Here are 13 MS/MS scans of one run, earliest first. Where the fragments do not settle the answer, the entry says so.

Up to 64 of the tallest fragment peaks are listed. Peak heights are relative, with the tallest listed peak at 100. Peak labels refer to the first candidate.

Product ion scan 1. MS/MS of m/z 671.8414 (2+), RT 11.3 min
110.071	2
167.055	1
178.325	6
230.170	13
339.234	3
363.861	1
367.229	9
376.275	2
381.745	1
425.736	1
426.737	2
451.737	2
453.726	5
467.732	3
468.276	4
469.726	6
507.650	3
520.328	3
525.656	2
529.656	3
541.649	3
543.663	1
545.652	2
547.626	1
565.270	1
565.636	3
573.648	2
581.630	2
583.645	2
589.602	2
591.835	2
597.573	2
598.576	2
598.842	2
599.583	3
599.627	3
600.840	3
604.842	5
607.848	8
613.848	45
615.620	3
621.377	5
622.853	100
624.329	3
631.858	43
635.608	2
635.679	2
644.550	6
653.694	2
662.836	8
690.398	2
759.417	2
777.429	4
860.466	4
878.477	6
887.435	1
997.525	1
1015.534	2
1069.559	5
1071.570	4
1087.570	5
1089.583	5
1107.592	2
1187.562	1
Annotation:
mz,ion
110.071,immonium H
230.170,intact tag
339.234,a1
367.229,b1
376.275,y1
468.276,b2
520.328,y3
621.377,y4
622.853,prec-H3PO4++
624.329,b4-H3PO4
662.836,prec-H2O++
690.398,y5-H3PO4
777.429,y6-H3PO4
878.477,y7-H3PO4
Best candidate: [+229.1629]-HTSS[+79.9663]TGSK[+229.1629]
Match confidence: 65%
Other candidates: [+229.1629]-HTS[+79.9663]STGSK[+229.1629] [30%]

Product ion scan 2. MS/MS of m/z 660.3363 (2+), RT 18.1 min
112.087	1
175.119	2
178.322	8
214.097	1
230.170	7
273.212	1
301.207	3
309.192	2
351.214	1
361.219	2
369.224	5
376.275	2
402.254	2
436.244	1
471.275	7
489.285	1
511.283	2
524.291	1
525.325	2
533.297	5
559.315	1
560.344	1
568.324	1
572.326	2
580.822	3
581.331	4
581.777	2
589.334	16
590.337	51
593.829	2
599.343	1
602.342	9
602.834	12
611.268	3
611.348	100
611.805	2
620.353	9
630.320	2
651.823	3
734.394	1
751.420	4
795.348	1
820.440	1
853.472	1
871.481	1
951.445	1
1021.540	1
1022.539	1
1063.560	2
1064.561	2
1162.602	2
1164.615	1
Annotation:
mz,ion
112.087,immonium R-NH3
175.119,y1
230.170,intact tag
273.212,a1
301.207,b1
351.214,y3-H2O
369.224,y3
402.254,b2
471.275,b3-H3PO4
524.291,b8-H3PO4++
525.325,y4
568.324,b4-H3PO4
611.348,prec-H3PO4++
651.823,prec-NH3++
734.394,y6-NH3
751.420,y6
795.348,b5
820.440,y7-H3PO4
853.472,b6-H3PO4
951.445,b6
Best candidate: [+229.1629]-ATS[+79.9663]PERPPR
Match confidence: 99%

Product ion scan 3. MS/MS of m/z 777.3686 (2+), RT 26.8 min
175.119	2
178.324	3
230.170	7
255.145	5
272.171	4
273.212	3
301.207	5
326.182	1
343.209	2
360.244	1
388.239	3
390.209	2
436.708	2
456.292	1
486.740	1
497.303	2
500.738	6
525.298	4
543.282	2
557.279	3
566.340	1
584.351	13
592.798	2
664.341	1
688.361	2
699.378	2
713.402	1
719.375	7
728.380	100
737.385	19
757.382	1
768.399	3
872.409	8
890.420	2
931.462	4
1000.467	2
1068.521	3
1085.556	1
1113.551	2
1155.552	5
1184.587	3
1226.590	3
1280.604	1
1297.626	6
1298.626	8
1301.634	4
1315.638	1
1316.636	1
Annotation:
mz,ion
175.119,y1
230.170,intact tag
255.145,y2-NH3
272.171,y2
273.212,a1
301.207,b1
326.182,y3-NH3
343.209,y3
360.244,a2
388.239,b2
436.708,b6-H3PO4++
456.292,y4
497.303,a3
500.738,b7-H3PO4++
525.298,b3
557.279,b8-H3PO4++
584.351,y5
592.798,b9-H3PO4++
688.361,b4
699.378,y6
728.380,prec-H3PO4++
757.382,b5-H3PO4
768.399,y7-H3PO4
872.409,b6-H3PO4
931.462,y8-H3PO4
1000.467,b7-H3PO4
1068.521,y9-H3PO4
1113.551,b8-H3PO4
1155.552,y10-H3PO4
1184.587,b9-H3PO4
Best candidate: [+229.1629]-ASHYS[+79.9663]DQLAPR
Match confidence: 99%

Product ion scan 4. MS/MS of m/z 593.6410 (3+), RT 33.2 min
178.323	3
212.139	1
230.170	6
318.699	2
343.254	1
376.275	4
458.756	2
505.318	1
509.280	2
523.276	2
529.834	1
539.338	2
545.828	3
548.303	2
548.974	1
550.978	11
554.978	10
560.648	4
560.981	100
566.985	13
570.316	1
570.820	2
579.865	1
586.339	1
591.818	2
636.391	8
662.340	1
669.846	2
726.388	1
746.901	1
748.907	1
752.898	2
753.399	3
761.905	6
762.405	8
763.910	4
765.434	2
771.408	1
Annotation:
mz,ion
230.170,intact tag
318.699,y3++
343.254,b1
376.275,y1
458.756,b7-H3PO4++
523.276,b8-H3PO4++
539.338,y2
548.303,y7++
560.981,prec-H3PO4+++
586.339,b4-H3PO4
591.818,y8++
636.391,y3
669.846,y10-H3PO4++
765.434,y4
Best candidate: [+229.1629]-LS[+79.9663]SSSSREPYK[+229.1629]
Match confidence: 50%
Other candidates: [+229.1629]-LSS[+79.9663]SSSREPYK[+229.1629] [45%]; [+229.1629]-LSSS[+79.9663]SSREPYK[+229.1629] [5%]

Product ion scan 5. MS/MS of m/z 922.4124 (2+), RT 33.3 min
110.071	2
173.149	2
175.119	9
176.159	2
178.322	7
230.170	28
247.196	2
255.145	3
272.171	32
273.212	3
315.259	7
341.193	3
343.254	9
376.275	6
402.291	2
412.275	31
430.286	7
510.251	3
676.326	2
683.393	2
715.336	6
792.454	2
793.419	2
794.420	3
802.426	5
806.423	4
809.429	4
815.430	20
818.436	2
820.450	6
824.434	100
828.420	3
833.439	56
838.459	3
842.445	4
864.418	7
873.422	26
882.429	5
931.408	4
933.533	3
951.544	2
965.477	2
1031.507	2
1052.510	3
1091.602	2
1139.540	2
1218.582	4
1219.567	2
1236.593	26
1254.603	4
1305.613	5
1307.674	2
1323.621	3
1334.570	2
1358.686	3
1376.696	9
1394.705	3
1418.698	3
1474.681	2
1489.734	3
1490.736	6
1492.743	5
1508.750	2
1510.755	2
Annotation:
mz,ion
110.071,immonium H
175.119,y1
230.170,intact tag
255.145,y2-NH3
272.171,y2
315.259,a1
341.193,y3-H3PO4
343.254,b1
412.275,b2-H3PO4
510.251,b2
676.326,b4-H2O
683.393,b5-H3PO4
715.336,y7-H3PO4
820.450,b6-H3PO4
828.420,y8-H3PO4
873.422,prec-H3PO4++
933.533,b7-H3PO4
965.477,y9-H3PO4
1031.507,b7
1052.510,y10-H3PO4
1091.602,b9-H3PO4
1139.540,y11-H3PO4
1236.593,y12-H3PO4
1307.674,b11-H3PO4
1334.570,y12
1474.681,b12-H3PO4
Best candidate: [+229.1629]-LS[+79.9663]PSSHIGTSES[+79.9663]PR
Match confidence: 99%

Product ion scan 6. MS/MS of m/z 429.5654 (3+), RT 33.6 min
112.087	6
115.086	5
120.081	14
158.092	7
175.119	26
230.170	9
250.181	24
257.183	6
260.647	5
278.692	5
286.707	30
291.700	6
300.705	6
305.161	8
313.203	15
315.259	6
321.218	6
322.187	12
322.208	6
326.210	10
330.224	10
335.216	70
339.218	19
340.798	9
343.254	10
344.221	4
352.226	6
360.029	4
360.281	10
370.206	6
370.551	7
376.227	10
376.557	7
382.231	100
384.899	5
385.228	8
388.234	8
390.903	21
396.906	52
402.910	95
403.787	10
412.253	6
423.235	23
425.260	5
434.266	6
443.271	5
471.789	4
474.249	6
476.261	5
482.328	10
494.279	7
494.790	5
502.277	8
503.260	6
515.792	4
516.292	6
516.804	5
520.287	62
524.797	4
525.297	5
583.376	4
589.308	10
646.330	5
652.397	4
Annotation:
mz,ion
112.087,immonium R-NH3
120.081,immonium F
158.092,y1-NH3
175.119,y1
230.170,intact tag
250.181,b2++
260.647,y4++
291.700,b3-H2O++
300.705,b3++
305.161,y2-NH3
315.259,a1
322.187,y2
335.216,b4-H3PO4++
343.254,b1
396.906,prec-H3PO4+++
423.235,y3
434.266,b6-H3PO4++
474.249,b6-H2O++
482.328,b2-NH3
502.277,y4-H2O
503.260,y4-NH3
520.287,y4
583.376,b3-NH3
589.308,y5-H3PO4
Best candidate: [+229.1629]-IRTS[+79.9663]PTFR
Match confidence: 98%

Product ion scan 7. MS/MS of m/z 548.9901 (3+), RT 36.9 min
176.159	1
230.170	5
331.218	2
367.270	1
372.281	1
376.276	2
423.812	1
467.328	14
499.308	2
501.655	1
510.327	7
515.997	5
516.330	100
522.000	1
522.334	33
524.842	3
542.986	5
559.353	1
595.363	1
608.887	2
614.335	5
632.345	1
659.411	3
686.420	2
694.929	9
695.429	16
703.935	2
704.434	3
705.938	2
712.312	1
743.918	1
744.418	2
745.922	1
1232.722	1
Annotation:
mz,ion
230.170,intact tag
331.218,b1
367.270,y2++
376.276,y1
423.812,y3++
467.328,y4++
499.308,b3-H3PO4
516.330,prec-H3PO4+++
524.842,y5++
542.986,prec-H2O+++
559.353,y6-H3PO4++
608.887,y7-H3PO4++
614.335,b4-H3PO4
712.312,b4
Best candidate: [+229.1629]-TVS[+79.9663]DSIK[+229.1629]K[+229.1629]
Match confidence: 99%

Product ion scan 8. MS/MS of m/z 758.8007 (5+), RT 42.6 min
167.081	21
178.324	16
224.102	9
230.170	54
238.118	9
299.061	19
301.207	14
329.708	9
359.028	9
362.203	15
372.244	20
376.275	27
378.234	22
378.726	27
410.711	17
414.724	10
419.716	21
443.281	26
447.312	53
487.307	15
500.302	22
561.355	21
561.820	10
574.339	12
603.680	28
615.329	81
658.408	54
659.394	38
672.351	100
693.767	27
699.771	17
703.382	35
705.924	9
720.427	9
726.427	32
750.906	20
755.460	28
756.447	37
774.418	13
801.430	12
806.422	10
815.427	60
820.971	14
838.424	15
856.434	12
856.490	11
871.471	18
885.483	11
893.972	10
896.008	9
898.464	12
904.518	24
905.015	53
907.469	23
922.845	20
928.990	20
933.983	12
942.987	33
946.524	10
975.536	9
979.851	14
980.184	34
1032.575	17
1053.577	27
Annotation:
mz,ion
230.170,intact tag
301.207,b1
329.708,y4++
372.244,b2
376.275,y1
378.234,y5++
443.281,b3
447.312,y2
487.307,int. EK[+229.1629]
500.302,b4
561.355,y3
574.339,int. SEK[+229.1629]
615.329,b5
658.408,y4
659.394,int. ATEK[+229.1629]
672.351,b6
703.382,int. SEK[+229.1629]E
750.906,b12++
755.460,y5
756.447,int. PATEK[+229.1629]
806.422,b13-H2O++
815.427,b13++
838.424,b8-H2O
856.434,b8
871.471,int. PATEK[+229.1629]D
898.464,b15-H2O++
904.518,y13-H3PO4++
907.469,b15++
933.983,b16-H2O++
942.987,b16++
Best candidate: [+229.1629]-AAAGDGPSASEK[+229.1629]EPSAPATEK[+229.1629]DLS[+79.9663]PPNAK[+229.1629]
Match confidence: 90%
Other candidates: [+229.1629]-AAAGDGPSASEK[+229.1629]EPSAPAT[+79.9663]EK[+229.1629]DLSPPNAK[+229.1629] [5%]

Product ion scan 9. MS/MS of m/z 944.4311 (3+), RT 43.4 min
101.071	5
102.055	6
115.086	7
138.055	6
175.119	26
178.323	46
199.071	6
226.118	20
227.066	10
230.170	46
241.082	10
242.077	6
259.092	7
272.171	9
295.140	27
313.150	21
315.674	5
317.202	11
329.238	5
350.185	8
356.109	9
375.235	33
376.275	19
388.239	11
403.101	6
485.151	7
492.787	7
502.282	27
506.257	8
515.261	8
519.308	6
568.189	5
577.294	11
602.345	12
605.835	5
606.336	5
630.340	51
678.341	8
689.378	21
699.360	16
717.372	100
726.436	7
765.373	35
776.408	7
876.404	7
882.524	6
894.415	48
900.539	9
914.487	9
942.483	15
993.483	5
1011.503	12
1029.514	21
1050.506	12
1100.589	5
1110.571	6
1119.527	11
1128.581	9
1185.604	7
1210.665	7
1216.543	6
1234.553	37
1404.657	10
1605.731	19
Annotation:
mz,ion
101.071,immonium Q
102.055,immonium E
175.119,y1
226.118,int. PQ
230.170,intact tag
295.140,int. QSP-H2O
313.150,int. QSP
317.202,b1
375.235,y3
388.239,b2
502.282,b3
577.294,y5
602.345,a4
630.340,b4
678.341,y6
689.378,a5
699.360,b5-H2O
717.372,b5
765.373,y7
876.404,y8-H2O
894.415,y8
914.487,a7
942.483,b7
993.483,y9
1011.503,b8-H2O
1029.514,b8
1050.506,y10
1100.589,a9
1110.571,b9-H2O
1119.527,y11-H3PO4
1128.581,b9
1185.604,b10
1234.553,y12-H3PO4
1404.657,y14-H3PO4
1605.731,y17-H3PO4
Best candidate: [+229.1629]-SANQSPQSVGGSGIDS[+79.9663]GVESTSDSLR
Match confidence: 98%

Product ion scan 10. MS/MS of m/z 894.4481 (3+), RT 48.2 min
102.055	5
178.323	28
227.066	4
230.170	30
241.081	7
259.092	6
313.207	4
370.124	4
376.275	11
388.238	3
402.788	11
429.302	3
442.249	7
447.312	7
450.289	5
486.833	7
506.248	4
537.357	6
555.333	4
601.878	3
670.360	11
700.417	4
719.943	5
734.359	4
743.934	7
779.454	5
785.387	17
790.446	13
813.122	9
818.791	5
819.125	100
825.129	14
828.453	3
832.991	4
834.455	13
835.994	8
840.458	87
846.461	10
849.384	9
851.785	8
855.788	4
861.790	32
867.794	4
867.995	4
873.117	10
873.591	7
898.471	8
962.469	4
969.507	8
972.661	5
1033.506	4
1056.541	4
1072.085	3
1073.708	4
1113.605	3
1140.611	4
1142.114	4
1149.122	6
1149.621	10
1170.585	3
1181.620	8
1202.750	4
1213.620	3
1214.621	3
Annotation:
mz,ion
102.055,immonium E
230.170,intact tag
376.275,y1
402.788,y3++
429.302,y2-H2O
442.249,b2-CH4SO
447.312,y2
486.833,y5-H3PO4++
506.248,b2
537.357,y6-H3PO4++
555.333,b3-CH4SO
601.878,y7-H3PO4++
670.360,b4-CH4SO
734.359,b4
785.387,b5-CH4SO
849.384,b5
861.790,prec-H3PO4+++
867.995,y12-H3PO4++
873.117,prec-CH4SO+++
873.591,y4-H3PO4
898.471,b6-CH4SO
962.469,b6
969.507,b7-CH4SO
972.661,y5-H3PO4
1033.506,b7
1056.541,b8-CH4SO
1073.708,y6-H3PO4
1170.585,b9-CH4SO
1202.750,y7-H3PO4
Best candidate: [+229.1629]-M[+15.9949]EIDDLASNM[+15.9949]ETVS[+79.9663]K[+229.1629]AK[+229.1629]
Match confidence: 99%

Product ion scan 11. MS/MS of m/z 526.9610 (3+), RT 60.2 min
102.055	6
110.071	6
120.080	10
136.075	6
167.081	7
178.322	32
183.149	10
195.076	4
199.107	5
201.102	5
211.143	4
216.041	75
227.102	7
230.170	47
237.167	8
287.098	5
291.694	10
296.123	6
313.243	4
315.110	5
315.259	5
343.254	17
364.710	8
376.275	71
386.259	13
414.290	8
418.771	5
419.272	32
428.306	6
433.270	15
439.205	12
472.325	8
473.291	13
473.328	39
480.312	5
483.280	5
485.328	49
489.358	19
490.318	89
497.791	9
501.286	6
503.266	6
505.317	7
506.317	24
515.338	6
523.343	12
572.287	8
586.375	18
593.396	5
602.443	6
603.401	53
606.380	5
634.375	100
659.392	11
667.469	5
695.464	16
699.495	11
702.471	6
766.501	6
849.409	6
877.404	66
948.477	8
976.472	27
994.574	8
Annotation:
mz,ion
136.075,immonium Y
216.041,immonium Y(ph)
230.170,intact tag
315.259,a1
343.254,b1
376.275,y1
473.291,y2-NH3
490.318,y2
506.317,b2
586.375,y3-NH3
603.401,y3
606.380,a3
634.375,b3
702.471,y4
849.409,a4
877.404,b4
948.477,a5
976.472,b5
Best candidate: [+229.1629]-IYQY[+79.9663]VINK[+229.1629]
Match confidence: 99%

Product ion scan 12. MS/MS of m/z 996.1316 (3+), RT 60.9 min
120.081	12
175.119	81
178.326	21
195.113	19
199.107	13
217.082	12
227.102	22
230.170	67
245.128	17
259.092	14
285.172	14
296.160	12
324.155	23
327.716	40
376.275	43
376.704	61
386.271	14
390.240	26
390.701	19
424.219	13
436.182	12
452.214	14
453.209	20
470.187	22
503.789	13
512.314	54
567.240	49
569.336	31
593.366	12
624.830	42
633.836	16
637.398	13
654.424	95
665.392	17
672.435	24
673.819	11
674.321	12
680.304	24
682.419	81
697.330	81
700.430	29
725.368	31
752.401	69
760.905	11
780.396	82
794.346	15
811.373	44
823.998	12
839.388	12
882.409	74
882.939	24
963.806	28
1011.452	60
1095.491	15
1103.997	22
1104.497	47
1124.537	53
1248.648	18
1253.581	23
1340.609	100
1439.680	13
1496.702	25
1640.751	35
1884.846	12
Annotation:
mz,ion
120.081,immonium F
175.119,y1
195.113,int. PP
199.107,int. PE-CO
217.082,int. SE
227.102,int. PE
230.170,intact tag
245.128,int. PF
285.172,b4-H3PO4++
324.155,int. PPE
386.271,b1
390.240,b6-H3PO4++
390.701,b5++
436.182,y3-NH3
452.214,int. PPEGA
453.209,y3
470.187,int. PEGAD
512.314,b3-H3PO4
567.240,int. PPEGAD
569.336,b4-H3PO4
624.830,b11-H3PO4++
673.819,b11++
674.321,b11++ isotope
680.304,y5-NH3
682.419,b5-H3PO4
697.330,y5
725.368,b14-H3PO4++
752.401,a5
780.396,b5
794.346,y6-NH3
811.373,y6
882.409,y7
882.939,b17-H3PO4++
1011.452,y8
1095.491,y21-NH3++
1103.997,y21++
1104.497,y21++ isotope
1124.537,y9
1248.648,b11-H3PO4
1253.581,y10
1340.609,y11
1439.680,y12
1496.702,y13
1640.751,y15
Best candidate: [+229.1629]-RGS[+79.9663]GLPPEGADGSGVSELEANPFYDR
Match confidence: 99%

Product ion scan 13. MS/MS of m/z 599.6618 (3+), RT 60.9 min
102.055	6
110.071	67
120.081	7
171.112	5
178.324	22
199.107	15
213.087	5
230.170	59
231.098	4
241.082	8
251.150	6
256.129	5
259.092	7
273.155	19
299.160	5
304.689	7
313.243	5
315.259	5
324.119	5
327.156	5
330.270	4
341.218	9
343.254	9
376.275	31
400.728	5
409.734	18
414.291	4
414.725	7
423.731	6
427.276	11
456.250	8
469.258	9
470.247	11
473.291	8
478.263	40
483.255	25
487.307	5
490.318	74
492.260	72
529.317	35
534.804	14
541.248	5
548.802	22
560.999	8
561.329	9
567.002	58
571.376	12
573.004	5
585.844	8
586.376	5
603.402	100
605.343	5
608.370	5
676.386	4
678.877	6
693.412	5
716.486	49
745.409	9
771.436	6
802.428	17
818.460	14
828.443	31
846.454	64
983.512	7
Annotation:
mz,ion
110.071,immonium H
120.081,immonium F
230.170,intact tag
251.150,int. HL
315.259,a1
341.218,int. LIN
343.254,b1
376.275,y1
414.291,b2
427.276,y5++
473.291,y2-NH3
490.318,y2
492.260,b7-H3PO4++
529.317,b3
541.248,b7++
548.802,b8-H3PO4++
567.002,prec-H3PO4+++
585.844,y8-H3PO4++
586.376,y3-NH3
603.402,y3
605.343,b9-H3PO4++
676.386,b4
678.877,y10-H3PO4++
716.486,y4
745.409,b5-H3PO4
846.454,b6-H3PO4
983.512,b7-H3PO4
Best candidate: [+229.1629]-IADFS[+79.9663]THLINK[+229.1629]
Match confidence: 90%
Other candidates: [+229.1629]-IADFST[+79.9663]HLINK[+229.1629] [10%]

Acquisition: Organism(s): Mus musculus. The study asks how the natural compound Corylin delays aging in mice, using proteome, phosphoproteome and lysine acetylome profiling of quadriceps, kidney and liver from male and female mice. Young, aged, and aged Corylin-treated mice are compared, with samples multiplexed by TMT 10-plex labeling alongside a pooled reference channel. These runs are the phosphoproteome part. The sample: strain: C57BL/6J; material: quadriceps muscle; extract: TiO2 phosphopeptide enrichment (acetyl-lysine flow-through); sex: female; mixed groups: young, aged, aged + Corylin, pooled reference. Digestion of the proteins employed trypsin. Mass spectrometer used: Orbitrap Fusion Lumos.